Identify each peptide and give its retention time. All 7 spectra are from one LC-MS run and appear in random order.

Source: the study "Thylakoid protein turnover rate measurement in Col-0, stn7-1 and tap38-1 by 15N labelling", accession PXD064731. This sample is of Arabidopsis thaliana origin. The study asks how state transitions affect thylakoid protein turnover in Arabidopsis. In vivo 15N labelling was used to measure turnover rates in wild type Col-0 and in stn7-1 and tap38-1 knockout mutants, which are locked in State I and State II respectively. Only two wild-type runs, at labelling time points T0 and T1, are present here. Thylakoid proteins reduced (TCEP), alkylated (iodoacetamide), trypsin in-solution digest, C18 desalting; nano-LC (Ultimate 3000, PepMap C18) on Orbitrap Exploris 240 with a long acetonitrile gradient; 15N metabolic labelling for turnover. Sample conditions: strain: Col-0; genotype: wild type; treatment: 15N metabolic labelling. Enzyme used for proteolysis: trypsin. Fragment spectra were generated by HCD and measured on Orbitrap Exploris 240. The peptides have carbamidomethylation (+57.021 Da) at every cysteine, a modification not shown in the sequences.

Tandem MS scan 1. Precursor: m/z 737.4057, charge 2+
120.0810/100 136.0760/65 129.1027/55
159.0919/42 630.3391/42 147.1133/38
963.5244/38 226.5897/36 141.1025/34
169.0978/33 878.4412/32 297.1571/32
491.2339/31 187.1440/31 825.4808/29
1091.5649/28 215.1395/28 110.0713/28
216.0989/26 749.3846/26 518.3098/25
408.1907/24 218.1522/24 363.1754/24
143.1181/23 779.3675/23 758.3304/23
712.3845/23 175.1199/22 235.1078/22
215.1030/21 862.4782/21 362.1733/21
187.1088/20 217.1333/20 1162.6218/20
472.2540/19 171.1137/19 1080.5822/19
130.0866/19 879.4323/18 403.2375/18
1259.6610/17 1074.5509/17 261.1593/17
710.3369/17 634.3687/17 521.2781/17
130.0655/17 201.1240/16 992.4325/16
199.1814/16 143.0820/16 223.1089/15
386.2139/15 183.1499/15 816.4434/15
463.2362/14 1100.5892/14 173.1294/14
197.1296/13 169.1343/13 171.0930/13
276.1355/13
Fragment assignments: 147.1133 y1 +K | 408.1907 y3 +CT | 521.2781 y4 +L | 634.3687 y5 +L | 749.3846 y6 +D | 862.4782 y7 +L | 963.5244 y8 +T | 1091.5649 y9 +Q | 1162.6218 y10 +A | 1259.6610 y11 +P | 630.3391 y11^2 | 215.1395 b2 +LT | 129.1027 y1-H2O | 130.0866 y1-NH3 | 1074.5509 y9-NH3 | 197.1296 b2-H2O | 187.1440 a2 | 297.1571 int. PAQ
Best candidate: LTPAQTLDLLCTK (99%)
Elution time: 57.0 minutes

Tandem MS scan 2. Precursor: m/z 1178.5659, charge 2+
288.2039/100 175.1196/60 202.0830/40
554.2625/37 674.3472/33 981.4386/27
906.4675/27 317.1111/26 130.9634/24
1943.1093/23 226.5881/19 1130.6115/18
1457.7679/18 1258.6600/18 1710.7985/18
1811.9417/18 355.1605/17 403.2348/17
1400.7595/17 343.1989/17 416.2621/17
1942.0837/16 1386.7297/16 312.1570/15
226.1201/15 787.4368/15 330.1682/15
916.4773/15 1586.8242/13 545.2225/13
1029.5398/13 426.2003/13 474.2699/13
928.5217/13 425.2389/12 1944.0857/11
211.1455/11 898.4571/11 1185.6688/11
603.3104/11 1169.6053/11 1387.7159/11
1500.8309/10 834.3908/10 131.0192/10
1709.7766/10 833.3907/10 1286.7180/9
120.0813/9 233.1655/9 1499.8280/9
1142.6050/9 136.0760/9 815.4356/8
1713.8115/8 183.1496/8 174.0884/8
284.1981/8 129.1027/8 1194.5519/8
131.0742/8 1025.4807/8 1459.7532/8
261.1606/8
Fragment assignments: 175.1196 y1 +R | 288.2039 y2 +L | 403.2348 y3 +N[+0.9840] | 474.2699 y4 +A | 603.3104 y5 +E | 674.3472 y6 +A | 787.4368 y7 +I | 916.4773 y8 +E | 1130.6115 y10 +TL | 1258.6600 y11 +Q | 1386.7297 y12 +Q | 1457.7679 y13 +A | 1586.8242 y14 +E | 1811.9417 y16 +PQ | 906.4675 y16^2 | 202.0830 b2 +NS | 317.1111 b3 +D | 545.2225 b5 +ID | 898.4571 y8-H2O | 174.0884 a2 | 226.1201 int. PQ | 343.1989 int. QTL | 355.1605 int. PQE | 426.2003 int. PQEA | 554.2625 int. PQEAQ
Best candidate: NSDIDPQEAQQTLEIAEAN[+0.9840]LR (99%)
Elution time: 60.0 minutes

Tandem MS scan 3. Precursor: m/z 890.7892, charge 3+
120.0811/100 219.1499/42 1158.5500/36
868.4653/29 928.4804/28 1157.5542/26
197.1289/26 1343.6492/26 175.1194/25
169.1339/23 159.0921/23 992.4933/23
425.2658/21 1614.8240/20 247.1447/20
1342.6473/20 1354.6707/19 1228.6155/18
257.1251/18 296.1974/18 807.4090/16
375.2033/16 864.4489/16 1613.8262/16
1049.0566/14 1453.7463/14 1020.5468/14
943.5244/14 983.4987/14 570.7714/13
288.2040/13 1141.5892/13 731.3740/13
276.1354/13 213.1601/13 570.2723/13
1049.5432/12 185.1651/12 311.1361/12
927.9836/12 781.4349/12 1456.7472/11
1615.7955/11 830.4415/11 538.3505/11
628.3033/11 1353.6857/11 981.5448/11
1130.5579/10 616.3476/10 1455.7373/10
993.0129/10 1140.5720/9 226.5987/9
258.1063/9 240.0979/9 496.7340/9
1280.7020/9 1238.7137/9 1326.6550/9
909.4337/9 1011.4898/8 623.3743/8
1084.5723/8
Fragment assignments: 175.1194 y1 +R | 288.2040 y2 +L | 425.2658 y3 +H | 538.3505 y4 +L | 781.4349 y6 +NE | 868.4653 y7 +S | 981.5448 y8 +L | 1141.5892 y9 +C | 1228.6155 y10 +S | 1342.6473 y11 +N | 1455.7373 y12 +L | 1613.8262 y14 +GT | 807.4090 y14^2 | 927.9836 y17^2 +GAI | 992.4933 y18^2 +Q[+0.9840] | 1049.0566 y19^2 +L | 1084.5723 y20^2 +A | 247.1447 b2 +VF | 375.2033 b3 +Q | 983.4987 y18-H2O^2 | 219.1499 a2 | 257.1251 int. QQ | 276.1354 int. FQ | 120.0811 imm(F) | 1343.6492 y11+i | 1456.7472 y12+i | 1614.8240 y14+i
Best candidate: VFQQALQ[+0.9840]GAIGTLNSCLSNELHLR (90%)
Elution time: 83.5 minutes

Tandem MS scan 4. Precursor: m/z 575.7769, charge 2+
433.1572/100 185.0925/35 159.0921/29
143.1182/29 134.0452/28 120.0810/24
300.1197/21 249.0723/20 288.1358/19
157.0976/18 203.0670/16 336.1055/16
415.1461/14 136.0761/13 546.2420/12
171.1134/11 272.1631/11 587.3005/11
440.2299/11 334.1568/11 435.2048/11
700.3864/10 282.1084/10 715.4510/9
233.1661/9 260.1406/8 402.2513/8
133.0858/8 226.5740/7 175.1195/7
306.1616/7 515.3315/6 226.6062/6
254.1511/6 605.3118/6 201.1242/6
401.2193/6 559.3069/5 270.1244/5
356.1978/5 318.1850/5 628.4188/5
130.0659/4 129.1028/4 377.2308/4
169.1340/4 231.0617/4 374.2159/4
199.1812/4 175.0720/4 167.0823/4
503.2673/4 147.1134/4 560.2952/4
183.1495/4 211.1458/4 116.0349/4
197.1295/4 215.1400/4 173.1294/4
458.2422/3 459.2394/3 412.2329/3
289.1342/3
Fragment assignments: 134.0452 y1 +D | 249.0723 y2 +D | 336.1055 y3 +S | 433.1572 y4 +P | 546.2420 y5 +I | 171.1134 b2 +GL | 272.1631 b3 +T | 458.2422 b4 +W | 605.3118 b5 +F | 116.0349 y1-H2O | 231.0617 y2-H2O | 415.1461 y4-H2O | 254.1511 b3-H2O | 440.2299 b4-H2O | 587.3005 b5-H2O | 700.3864 b6-H2O | 143.1182 a2 | 157.0976 int. PS-CO | 167.0823 int. PS-H2O | 175.0720 int. SD-CO | 183.1495 int. IP-CO | 185.0925 int. PS | 197.1295 int. LT-H2O | 203.0670 int. SD | 211.1458 int. IP | 215.1400 int. LT | 260.1406 int. TW-CO | 270.1244 int. TW-H2O | 282.1084 int. PSD-H2O | 288.1358 int. TW | 300.1197 int. PSD | 306.1616 int. WF-CO | 334.1568 int. WF | 401.2193 int. LTW | 435.2048 int. TWF | 120.0810 imm(F) | 159.0921 imm(W)
Best candidate: GLTWFIPSDD (99%)
Elution time: 80.5 minutes

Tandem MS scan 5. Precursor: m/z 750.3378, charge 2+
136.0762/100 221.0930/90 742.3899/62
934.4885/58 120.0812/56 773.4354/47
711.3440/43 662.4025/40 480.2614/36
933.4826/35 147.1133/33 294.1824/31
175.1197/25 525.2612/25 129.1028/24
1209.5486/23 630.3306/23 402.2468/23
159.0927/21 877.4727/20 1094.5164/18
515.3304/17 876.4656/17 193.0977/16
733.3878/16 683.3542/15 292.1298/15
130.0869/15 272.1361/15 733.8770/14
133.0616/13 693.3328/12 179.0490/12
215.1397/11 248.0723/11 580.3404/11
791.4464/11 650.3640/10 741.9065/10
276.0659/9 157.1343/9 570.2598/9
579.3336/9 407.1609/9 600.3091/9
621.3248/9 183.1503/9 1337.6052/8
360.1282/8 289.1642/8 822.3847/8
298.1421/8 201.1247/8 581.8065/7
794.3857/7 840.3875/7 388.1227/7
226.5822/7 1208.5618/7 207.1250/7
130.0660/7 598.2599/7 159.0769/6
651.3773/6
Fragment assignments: 147.1133 y1 +K | 294.1824 y2 +F | 480.2614 y3 +W | 579.3336 y4 +V | 650.3640 y5 +A | 876.4656 y7 +PE | 933.4826 y8 +G | 1208.5618 y10 +N[+0.9840]C | 221.0930 b2 +YG | 292.1298 b3 +A | 407.1609 b4 +N[+0.9840] | 129.1028 y1-H2O | 130.0869 y1-NH3 | 193.0977 a2 | 298.1421 int. PEA | 120.0812 imm(F) | 136.0762 imm(Y) | 159.0927 imm(W)
Best candidate: YGAN[+0.9840]CGPEAVWFK (99%)
Elution time: 51.0 minutes

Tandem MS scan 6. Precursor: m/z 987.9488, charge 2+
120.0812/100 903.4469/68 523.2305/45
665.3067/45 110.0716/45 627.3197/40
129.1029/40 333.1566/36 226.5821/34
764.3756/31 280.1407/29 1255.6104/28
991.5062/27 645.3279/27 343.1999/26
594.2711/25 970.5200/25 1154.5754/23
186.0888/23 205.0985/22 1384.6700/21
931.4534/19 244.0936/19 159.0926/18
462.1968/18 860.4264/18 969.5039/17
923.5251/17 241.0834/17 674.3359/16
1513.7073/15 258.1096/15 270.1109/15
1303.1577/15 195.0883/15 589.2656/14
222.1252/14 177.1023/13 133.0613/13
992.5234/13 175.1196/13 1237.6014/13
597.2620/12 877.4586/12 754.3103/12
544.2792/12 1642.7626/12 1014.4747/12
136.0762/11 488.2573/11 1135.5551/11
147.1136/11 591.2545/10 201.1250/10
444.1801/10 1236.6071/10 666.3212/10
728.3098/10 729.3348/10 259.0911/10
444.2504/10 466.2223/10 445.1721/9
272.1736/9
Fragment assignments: 523.2305 y4 | 594.2711 y5 +A | 665.3067 y6 +A | 764.3756 y7 +V | 877.4586 y8 +I | 991.5062 y9 +N | 1154.5754 y10 +Y | 1255.6104 y11 +T | 1384.6700 y12 +E | 1513.7073 y13 +E | 1642.7626 y14 +E | 205.0985 b2 +FG | 333.1566 b3 +Q | 462.1968 b4 +E | 591.2545 b5 +E | 1237.6014 y11-H2O | 445.1721 b4-NH3 | 177.1023 a2 | 186.0888 int. GQ | 195.0883 int. HG | 258.1096 int. QE | 280.1407 int. AAH | 110.0716 imm(H) | 120.0812 imm(F) | 136.0762 imm(Y)
Best candidate: FGQEEETYNIVAAHGYF (99%)
Elution time: 59.8 minutes

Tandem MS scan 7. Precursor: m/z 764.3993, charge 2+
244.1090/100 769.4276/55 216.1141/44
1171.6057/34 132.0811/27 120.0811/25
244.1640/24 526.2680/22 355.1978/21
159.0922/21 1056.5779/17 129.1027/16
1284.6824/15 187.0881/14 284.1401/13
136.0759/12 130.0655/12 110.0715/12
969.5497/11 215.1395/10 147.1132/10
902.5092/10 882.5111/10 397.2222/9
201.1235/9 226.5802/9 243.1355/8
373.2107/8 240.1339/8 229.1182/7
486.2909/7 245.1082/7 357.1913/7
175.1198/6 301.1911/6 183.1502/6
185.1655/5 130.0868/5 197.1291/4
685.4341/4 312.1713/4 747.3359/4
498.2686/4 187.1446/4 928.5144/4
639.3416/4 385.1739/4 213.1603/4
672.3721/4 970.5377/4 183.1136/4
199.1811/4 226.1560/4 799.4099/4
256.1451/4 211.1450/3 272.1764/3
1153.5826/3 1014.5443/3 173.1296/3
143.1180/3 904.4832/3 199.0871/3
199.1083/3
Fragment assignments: 147.1132 y1 +K | 244.1640 y2 +P | 373.2107 y3 +E | 486.2909 y4 +I | 672.3721 y5 +W | 769.4276 y6 +P | 882.5111 y7 +L | 969.5497 y8 +S | 1056.5779 y9 +S | 1171.6057 y10 +N[+0.9840] | 1284.6824 y11 +L | 244.1090 b2 +GW | 357.1913 b3 +L | 129.1027 y1-H2O | 130.0868 y1-NH3 | 226.1560 y2-H2O | 355.1978 y3-H2O | 1153.5826 y10-H2O | 216.1141 a2 | 173.1296 int. SL-CO | 183.1136 int. SL-H2O | 183.1502 int. LP-CO | 201.1235 int. SL | 211.1450 int. LP | 215.1395 int. IE-CO | 229.1182 int. LN[+0.9840] | 243.1355 int. IE | 256.1451 int. PW-CO | 284.1401 int. PW | 397.2222 int. LPW | 526.2680 int. PWIE | 159.0922 imm(W)
Best candidate: GWLN[+0.9840]SSLPWIEPK (99%)
Elution time: 77.2 minutes